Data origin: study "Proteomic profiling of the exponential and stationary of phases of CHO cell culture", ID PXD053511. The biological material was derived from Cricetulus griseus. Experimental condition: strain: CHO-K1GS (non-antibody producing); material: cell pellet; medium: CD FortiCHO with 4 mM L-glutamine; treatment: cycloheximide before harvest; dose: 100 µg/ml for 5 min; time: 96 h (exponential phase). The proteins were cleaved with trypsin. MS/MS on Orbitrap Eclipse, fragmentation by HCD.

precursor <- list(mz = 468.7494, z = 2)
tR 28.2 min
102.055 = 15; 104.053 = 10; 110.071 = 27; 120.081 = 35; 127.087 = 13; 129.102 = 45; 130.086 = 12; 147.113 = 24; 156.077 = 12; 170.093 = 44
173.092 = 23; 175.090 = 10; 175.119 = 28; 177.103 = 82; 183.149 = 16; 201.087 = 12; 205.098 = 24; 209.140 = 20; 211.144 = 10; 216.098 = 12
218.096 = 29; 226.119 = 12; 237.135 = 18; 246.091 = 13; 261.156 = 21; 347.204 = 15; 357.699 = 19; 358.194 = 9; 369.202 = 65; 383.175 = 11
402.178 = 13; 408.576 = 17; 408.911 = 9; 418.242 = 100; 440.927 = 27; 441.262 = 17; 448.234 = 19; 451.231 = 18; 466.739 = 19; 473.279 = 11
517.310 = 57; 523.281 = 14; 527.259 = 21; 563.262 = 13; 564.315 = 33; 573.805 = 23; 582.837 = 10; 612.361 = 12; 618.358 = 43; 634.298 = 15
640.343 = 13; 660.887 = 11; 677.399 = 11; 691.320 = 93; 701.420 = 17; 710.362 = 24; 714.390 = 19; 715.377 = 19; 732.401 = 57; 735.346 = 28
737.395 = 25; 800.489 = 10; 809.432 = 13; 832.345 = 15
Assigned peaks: 175.119 y1 | 347.204 y3 | 418.242 y4 | 517.310 y5 | 618.358 y6 | 732.401 y7 | 205.098 b2 | 714.390 y7-H2O | 715.377 y7-NH3 | 357.699 y7-H2O^2 | 358.194 y7-NH3^2 | 402.178 b4-H2O | 177.103 a2 | 120.081 imm(F)
Leading candidate: GFNTVATAR
Probability: 99%
Modified residues: none; Chemical formula: C40H65N13O13; Calculated mass: 935.4825 Da; Share of listed intensity explained: 34%; Bond coverage: 6 of 8; Stretches of unproven order: G1-F2, T7-A8
Probable second peptide in the scan: HVDVLINK/2 at m/z 469.28, with 147.113 y1 | 237.135 b2 | 261.156 y2 | 451.231 b4 | 564.315 b5 | 677.399 b6 | 701.420 y6 | 800.489 y7